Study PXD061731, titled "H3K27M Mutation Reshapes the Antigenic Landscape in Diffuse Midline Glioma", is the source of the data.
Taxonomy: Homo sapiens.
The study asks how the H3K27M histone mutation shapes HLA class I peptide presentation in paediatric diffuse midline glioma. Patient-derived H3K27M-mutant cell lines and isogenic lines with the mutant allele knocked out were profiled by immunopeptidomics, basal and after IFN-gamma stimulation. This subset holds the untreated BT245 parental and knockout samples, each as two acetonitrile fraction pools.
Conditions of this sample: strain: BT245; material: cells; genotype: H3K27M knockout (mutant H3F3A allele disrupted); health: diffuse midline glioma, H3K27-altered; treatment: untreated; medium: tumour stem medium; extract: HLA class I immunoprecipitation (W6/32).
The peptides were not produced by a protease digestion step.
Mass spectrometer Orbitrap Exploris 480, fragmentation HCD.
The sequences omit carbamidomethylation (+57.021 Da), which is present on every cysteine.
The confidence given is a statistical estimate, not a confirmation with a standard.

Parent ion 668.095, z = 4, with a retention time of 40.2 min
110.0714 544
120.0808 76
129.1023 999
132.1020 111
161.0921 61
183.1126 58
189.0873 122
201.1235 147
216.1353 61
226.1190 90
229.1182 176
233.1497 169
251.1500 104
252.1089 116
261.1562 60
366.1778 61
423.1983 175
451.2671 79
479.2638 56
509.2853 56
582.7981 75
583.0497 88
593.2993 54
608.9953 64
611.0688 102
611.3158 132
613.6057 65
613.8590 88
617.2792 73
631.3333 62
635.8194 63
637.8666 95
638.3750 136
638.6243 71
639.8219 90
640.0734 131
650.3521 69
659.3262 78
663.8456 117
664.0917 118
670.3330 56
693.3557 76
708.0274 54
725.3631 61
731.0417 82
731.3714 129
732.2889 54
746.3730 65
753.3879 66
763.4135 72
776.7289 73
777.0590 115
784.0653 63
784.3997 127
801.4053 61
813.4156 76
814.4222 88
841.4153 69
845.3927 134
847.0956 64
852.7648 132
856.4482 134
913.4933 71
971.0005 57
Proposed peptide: IDLHNHDLGENHHLRVSFSKSTI
Chance of being right: 0.99
PTMs: none
Calculated mass: 2668.3470 Da
Bond coverage: 12 of 22
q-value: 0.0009
Source protein: Polypyrimidine tract-binding protein 1 (PTBP1, P26599)
Taxon: Homo sapiens
Precursor neutral mass: 2668.351 Da
Stretches of unproven order: H6-D7, G9-E10, N11-H12, H13-K20
Explained peaks: 110.0714 [imm. H] | 120.0808 [imm. F] | 132.1020 [y1] | 201.1235 [a2] | 229.1182 [b2] | 233.1497 [y2] | 366.1778 [internal-DLH] | 423.1983 [b7++] | 451.2671 [a4] | 479.2638 [b4] | 509.2853 [y13+++] | 582.7981 [y20++++] | 583.0497 [y20++++ iso1] | 593.2993 [b5] | 608.9953 [y16+++] | 611.0688 [y21++++] | 611.3158 [y21++++ iso1] | 637.8666 [y11++] | 639.8219 [y22++++] | 640.0734 [y22++++ iso1] | 663.8456 [prec-NH3++++] | 664.0917 [prec-NH3++++ iso1] | 731.0417 [y19+++] | 731.3714 [y19+++ iso1] | 763.4135 [y13++] | 776.7289 [y20+++] | 777.0590 [y20+++ iso1] | 784.0653 [b20+++] | 784.3997 [b20+++ iso1] | 814.4222 [y21+++] | 845.3927 [b7] | 852.7648 [y22+++] | 856.4482 [y15++]